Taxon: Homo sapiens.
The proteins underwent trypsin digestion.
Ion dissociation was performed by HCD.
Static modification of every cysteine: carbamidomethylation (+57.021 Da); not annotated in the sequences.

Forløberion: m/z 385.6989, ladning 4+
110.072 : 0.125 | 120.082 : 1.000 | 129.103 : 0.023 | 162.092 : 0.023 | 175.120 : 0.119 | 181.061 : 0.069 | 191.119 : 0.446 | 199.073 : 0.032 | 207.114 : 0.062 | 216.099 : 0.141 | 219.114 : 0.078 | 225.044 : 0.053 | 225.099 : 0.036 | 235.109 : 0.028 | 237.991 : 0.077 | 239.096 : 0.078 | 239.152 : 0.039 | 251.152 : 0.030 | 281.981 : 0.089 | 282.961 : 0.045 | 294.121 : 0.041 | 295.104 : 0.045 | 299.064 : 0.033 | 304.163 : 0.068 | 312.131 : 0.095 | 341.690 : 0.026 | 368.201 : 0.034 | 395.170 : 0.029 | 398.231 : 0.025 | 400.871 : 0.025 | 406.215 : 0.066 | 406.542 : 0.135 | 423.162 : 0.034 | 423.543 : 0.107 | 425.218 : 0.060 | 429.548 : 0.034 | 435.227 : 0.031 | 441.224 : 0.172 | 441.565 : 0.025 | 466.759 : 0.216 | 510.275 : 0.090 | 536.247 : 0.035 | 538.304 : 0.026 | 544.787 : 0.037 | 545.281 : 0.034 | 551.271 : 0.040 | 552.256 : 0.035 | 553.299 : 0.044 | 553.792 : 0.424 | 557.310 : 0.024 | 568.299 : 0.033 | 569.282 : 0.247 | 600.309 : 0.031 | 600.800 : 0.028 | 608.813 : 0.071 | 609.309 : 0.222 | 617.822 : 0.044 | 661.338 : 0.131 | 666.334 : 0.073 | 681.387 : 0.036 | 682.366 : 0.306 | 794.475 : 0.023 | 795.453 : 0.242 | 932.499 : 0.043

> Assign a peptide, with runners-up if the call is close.
* AFSQSSHLIQHQ(+0.98)R (0.99)

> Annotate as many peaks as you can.
imm. F (120.08) | a2 (191.12) | y9²⁺ (553.79) | y5 (682.37) | y4 (569.28) | y6 (795.45) | y10-NH3²⁺ (609.31) | y7²⁺ (466.76) | y3 (441.22) | internal SQ (216.10) | y11²⁺ (661.34) | imm. H (110.07) | y1 (175.12) | internal SSH (312.13) | y8²⁺ (510.28) | b2 (219.11) | y10-H2O²⁺ (608.81) | y2 (304.16) | internal FS-CO (207.11) | internal SSHL (425.22) | y10²⁺ (617.82) | internal SSH-H2O (294.12) | y4-H2O (551.27) | y9-H2O²⁺ (544.79) | internal SH (225.10) | y4-NH3 (552.26) | y9-NH3²⁺ (545.28) | internal HL (251.15) | internal QHQ(+0.98) (395.17) | internal FS (235.11) | y5²⁺ (341.69) | y6²⁺ (398.23)

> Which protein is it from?
Zinc finger protein 3 (ZNF3, P17036), residues 236 to 248.

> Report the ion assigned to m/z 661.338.
m/z 661.338 is identified as y11²⁺, representing the last 11 residues (SQSSHLIQHQR), charge 2+.

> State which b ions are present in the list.
b2.